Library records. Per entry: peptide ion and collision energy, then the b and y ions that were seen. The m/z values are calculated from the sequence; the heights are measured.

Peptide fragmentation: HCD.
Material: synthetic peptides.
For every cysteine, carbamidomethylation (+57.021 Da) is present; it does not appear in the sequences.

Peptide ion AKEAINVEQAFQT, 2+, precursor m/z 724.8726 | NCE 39
120.0655 = 872 y1
200.1394 = 1000 b2
248.1241 = 513 y2
314.1767 = 718 b6²⁺
329.1819 = 513 b3
395.1925 = 128 y3
400.2191 = 590 b4
513.3031 = 590 b5
627.3461 = 487 b6
726.4145 = 744 b7
855.4570 = 333 b8
983.5156 = 282 b9
1054.5527 = 256 b10

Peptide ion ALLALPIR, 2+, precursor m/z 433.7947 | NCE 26
175.1190 = 60 y1
185.1284 = 580 b2
249.6736 = 60 y4²⁺
298.2125 = 230 b3
341.7342 = 80 y6²⁺
369.2496 = 110 b4
385.2558 = 450 y3
498.3398 = 450 y4
569.3770 = 960 y5
682.4610 = 1000 y6

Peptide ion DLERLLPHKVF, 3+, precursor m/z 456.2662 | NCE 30
166.0863 = 190 y1
229.1183 = 70 b2
257.6346 = 110 b4²⁺
265.1547 = 30 y2
314.1843 = 470 y5²⁺
370.7263 = 40 y6²⁺
393.2496 = 150 y3
514.2620 = 330 b4
530.3085 = 120 y4
551.8220 = 200 b9²⁺
569.8402 = 130 y9²⁺
601.3562 = 190 b10²⁺
626.3823 = 40 y10²⁺
627.3613 = 1000 y5
740.4301 = 320 b6

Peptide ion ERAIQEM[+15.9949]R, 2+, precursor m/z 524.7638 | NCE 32
175.1190 = 300 y1
286.1510 = 140 b2
322.1544 = 610 y2
460.2426 = 720 y7²⁺
579.2555 = 130 y4
598.3307 = 290 b5
692.3396 = 80 y5
727.3734 = 1000 b6
763.3767 = 210 y6
874.4088 = 90 b7

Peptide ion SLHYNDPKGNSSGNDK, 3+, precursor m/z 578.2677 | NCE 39
147.1128 = 440 y1
201.1234 = 80 b2
262.1397 = 210 y2
338.1823 = 800 b3
376.1827 = 80 y3
433.2041 = 160 y4
453.7174 = 330 y9²⁺
501.2456 = 130 b4
502.2438 = 320 y10²⁺
520.2361 = 190 y5
607.2682 = 240 y6
721.3111 = 140 y7
730.3155 = 410 b6
778.3326 = 1000 y8
906.4276 = 220 y9
1003.4803 = 120 y10

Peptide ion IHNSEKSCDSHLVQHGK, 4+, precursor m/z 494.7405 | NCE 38
147.1128 = 270 y1
204.1343 = 610 y2
251.1503 = 1000 b2
341.1932 = 650 y3
365.1932 = 350 b3
409.7352 = 120 y7²⁺
423.1998 = 110 y11³⁺
452.2252 = 240 b4
453.2512 = 240 y8²⁺
469.2518 = 220 y4
510.7647 = 110 y9²⁺
568.3202 = 630 y5
575.9373 = 90 y15³⁺
590.7800 = 200 y10²⁺
621.6236 = 100 y16³⁺
634.2960 = 490 y11²⁺
648.2753 = 290 b11²⁺
681.4042 = 440 y6
698.3435 = 180 y12²⁺
762.8648 = 110 y13²⁺
1020.5221 = 120 y9
1267.5848 = 120 y11

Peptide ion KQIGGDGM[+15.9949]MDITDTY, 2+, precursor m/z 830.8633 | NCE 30
182.0812 = 700 y1
257.1608 = 140 b2
283.1288 = 1000 y2
370.2449 = 440 b3
398.1558 = 80 y3
402.1895 = 80 b8²⁺
427.2664 = 60 b4
484.2878 = 80 b5
499.2035 = 120 y4
525.2231 = 520 b10²⁺
581.7652 = 120 b11²⁺
599.3148 = 360 b6
632.2890 = 260 b12²⁺
656.3362 = 100 b7
689.8025 = 140 b13²⁺
740.3264 = 300 b14²⁺
803.3716 = 300 b8
934.4121 = 240 b9
1049.4391 = 940 b10
1162.5231 = 640 b11
1263.5708 = 260 b12
1378.5978 = 120 b13

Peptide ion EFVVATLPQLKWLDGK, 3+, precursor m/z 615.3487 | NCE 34
147.1128 = 40 y1
204.1343 = 330 y2
277.1183 = 470 b2
319.1612 = 120 y3
376.1867 = 120 b3
430.2554 = 10 y7²⁺
432.2453 = 50 y4
475.2551 = 10 b4
494.2847 = 30 y8²⁺
542.8111 = 1000 y9²⁺
599.3531 = 150 y10²⁺
618.3246 = 150 y5
649.8770 = 100 y11²⁺
685.3956 = 270 y12²⁺
734.9297 = 150 y13²⁺
746.4196 = 100 y6
784.4639 = 40 y14²⁺
859.5036 = 110 y7
987.5622 = 40 y8
1084.6150 = 630 y9
1197.6990 = 30 y10
1298.7467 = 20 y11
1369.7838 = 20 y12